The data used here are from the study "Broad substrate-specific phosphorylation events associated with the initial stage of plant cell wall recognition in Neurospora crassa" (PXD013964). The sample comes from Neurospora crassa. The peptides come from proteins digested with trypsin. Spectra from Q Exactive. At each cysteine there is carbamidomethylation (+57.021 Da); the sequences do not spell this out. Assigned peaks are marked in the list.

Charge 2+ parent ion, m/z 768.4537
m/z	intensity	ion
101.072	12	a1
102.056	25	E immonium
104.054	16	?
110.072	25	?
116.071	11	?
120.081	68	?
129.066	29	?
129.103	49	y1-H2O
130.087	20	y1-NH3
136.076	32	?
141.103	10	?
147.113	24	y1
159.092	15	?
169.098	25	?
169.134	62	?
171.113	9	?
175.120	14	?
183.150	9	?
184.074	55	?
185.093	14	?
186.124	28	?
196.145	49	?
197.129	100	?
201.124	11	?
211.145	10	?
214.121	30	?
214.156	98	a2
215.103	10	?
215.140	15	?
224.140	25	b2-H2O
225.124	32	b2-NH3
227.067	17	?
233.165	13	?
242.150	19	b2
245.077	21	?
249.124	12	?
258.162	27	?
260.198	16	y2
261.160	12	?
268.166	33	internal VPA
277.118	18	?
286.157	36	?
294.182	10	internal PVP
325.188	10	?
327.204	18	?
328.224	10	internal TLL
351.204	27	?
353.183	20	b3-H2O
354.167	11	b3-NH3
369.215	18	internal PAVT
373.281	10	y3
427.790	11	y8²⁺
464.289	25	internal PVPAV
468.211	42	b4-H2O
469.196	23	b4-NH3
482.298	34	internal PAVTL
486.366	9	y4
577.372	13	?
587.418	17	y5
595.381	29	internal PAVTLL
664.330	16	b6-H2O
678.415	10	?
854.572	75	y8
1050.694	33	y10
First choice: QIEDPVPAVTLLLK
How sure: 99%
Modifications: none
Molecular formula: C71H122N16O21
Calculated monoisotopic mass: 1534.8970 Da
Precursor error: -2.7 ppm
Source protein: GTP-binding protein (NCU03066, Q7SCS5)
Neutral mass: 1534.893 Da